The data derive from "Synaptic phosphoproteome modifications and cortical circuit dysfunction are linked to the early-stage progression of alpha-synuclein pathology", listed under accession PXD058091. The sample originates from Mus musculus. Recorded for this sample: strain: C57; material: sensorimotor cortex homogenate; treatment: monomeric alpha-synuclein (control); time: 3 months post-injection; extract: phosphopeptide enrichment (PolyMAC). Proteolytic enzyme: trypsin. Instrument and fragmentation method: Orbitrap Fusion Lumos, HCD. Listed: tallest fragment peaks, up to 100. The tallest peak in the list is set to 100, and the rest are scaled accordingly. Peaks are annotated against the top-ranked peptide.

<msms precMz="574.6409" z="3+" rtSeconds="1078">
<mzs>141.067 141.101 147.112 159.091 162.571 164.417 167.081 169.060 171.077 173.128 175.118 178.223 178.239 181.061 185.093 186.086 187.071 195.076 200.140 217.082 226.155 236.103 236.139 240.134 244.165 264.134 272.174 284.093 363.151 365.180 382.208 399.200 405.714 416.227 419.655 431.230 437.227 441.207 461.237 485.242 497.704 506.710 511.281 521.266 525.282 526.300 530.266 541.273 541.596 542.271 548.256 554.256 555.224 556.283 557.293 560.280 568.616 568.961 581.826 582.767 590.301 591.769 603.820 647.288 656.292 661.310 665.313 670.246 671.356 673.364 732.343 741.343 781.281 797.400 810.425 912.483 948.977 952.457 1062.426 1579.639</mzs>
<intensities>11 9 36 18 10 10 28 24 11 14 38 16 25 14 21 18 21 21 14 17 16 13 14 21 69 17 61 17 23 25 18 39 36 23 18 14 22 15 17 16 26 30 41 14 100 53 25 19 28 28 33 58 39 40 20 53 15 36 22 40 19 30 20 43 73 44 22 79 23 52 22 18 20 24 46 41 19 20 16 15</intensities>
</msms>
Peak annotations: 175.118 is y1, 405.714 is y6++, 431.230 is y3, 461.237 is y7-NH3++, 525.282 is b8++, 542.271 is y4-H2O, 560.280 is y4, 568.961 is p-NH3+++, 581.826 is b9++, 671.356 is b5, 673.364 is y5, 810.425 is y6, 912.483 is b7
First choice: RKQEELQHLEQQR
Estimated confidence: very strong
Calculated monoisotopic mass: 1720.8969 Da; Mass error: +2.3 ppm; Cleavages seen: 6 of 12; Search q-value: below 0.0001; From protein: Plectin (Plec, Q9QXS1); Protein positions: 2713-2725; Protein's organism: Mus musculus